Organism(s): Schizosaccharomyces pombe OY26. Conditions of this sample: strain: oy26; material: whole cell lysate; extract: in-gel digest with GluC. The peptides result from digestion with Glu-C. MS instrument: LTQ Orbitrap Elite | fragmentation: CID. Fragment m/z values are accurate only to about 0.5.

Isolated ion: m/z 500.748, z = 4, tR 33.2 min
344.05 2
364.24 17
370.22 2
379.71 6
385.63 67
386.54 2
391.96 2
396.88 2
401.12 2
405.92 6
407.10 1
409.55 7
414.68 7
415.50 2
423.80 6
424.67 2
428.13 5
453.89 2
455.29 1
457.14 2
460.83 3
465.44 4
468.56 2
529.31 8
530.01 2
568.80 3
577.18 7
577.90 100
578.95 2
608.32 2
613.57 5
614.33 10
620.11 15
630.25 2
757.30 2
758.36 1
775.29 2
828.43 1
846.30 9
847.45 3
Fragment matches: 364.24 y(6)++, 529.31 y(10)++, 577.90 y(11)++ +P, 385.63 y(11)+++, 620.11 y(18)+++, 775.29 b(8)+, 846.30 b(9)+ +A, 423.80 b(9)++, 614.33 y(18)-H2O+++ or y(18)-NH3+++, 847.45 b(9)+ iso1
Top hit: AAQSKDSSAPGSGEPRPKTE [strong]
Backbone bonds with an ion: 5 of 19; Source protein: Valine--tRNA ligase (vas2, O75005); Position in protein: 8-27; Organism: Schizosaccharomyces pombe; Residues the ladder does not order: Q3-S8, G11-E14, P15-E20